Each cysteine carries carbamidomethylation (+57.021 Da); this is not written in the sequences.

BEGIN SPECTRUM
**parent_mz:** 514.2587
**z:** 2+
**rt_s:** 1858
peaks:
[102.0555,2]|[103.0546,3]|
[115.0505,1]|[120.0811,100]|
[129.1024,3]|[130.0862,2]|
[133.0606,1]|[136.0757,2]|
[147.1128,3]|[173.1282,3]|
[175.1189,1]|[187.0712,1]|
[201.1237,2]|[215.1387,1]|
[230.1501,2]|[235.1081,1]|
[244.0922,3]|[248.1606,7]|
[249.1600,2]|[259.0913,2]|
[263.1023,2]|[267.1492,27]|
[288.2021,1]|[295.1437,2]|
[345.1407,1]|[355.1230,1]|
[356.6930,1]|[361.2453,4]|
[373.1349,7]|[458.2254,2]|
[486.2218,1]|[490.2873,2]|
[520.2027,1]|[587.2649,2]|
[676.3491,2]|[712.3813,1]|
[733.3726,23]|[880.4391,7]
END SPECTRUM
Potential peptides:
#1 FFGGEEITK	0.99
Modified residues: none
Elemental formula: C48H70N10O15
Error: +0.6 ppm
Share of listed intensity explained: 87%
Bonds covered: 7 of 8
Measured neutral mass: 1026.503 Da
Peak assignments: immonium E 102.06 | int. GG 115.05 | immonium F 120.08 | y1-H2O 129.10 | y1-NH3 130.09 | y1 147.11 | int. GE 187.07 | int. IT 215.14 | y2-H2O 230.15 | int. GGE 244.09 | y2 248.16 | int. EE 259.09 | a2 267.15 | b2 295.14 | y3 361.25 | int. GGEE 373.13 | y4 490.29 | y6 676.35 | y7 733.37 | y8 880.44

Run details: The digesting enzyme was trypsin. Mass spectrometer Q Exactive HF, fragmentation HCD.